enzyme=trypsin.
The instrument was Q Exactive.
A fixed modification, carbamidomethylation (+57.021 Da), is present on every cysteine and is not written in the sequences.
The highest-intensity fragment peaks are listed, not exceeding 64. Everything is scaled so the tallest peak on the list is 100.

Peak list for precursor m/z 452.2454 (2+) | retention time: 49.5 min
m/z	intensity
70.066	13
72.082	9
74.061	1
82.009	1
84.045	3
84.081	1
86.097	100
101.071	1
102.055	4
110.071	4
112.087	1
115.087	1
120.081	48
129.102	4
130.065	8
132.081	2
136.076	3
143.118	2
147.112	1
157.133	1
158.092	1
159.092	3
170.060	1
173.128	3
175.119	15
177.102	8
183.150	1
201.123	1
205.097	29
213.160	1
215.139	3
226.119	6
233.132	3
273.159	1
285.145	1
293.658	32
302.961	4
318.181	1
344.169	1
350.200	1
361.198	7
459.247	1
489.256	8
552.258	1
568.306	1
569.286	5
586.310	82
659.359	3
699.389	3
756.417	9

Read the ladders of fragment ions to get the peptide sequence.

Precursor (2+) at m/z 452.2454: neutral mass 902.476 Da.

The y ions, taken from the C-terminus, build up from water plus a proton (19.018):
y1 175.119: +156.101 = R
y2 361.198: +186.079 = W
y3 489.256: +128.058 = Q
y4 586.310: +97.054 = P
y5 699.389: +113.079 = L/I
y6 756.417: +57.028 = G
What remains between the final y ion and the whole peptide (MH+)? 147.07 = F

b-ion series, N-terminus onward, starting at 1.007 (a proton):
b2 205.097: +204.090 = a gap, perhaps F + G
b3 318.181: +113.084 = L/I

Peptide matched to the spectrum: FGLPQWR, computed mass 902.476 Da. The masses do not tell L from I, so that choice is not read from the ladders.

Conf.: 0.99
Peaks accounted for:
* 175.119 = y1
* 361.198 = y2
* 489.256 = y3
* 586.310 = y4
* 293.658 = y4^2
* 699.389 = y5
* 350.200 = y5^2
* 756.417 = y6
* 205.097 = b2
* 318.181 = b3
* 158.092 = y1-NH3
* 344.169 = y2-NH3
* 569.286 = y4-NH3
* 285.145 = y4-NH3^2
* 177.102 = a2
* 226.119 = int PQ
* 70.066 = immonium P
* 84.045 = immonium Q-NH3
* 86.097 = immonium L/I
* 101.071 = immonium Q
* 112.087 = immonium R-NH3
* 120.081 = immonium F
* 159.092 = immonium W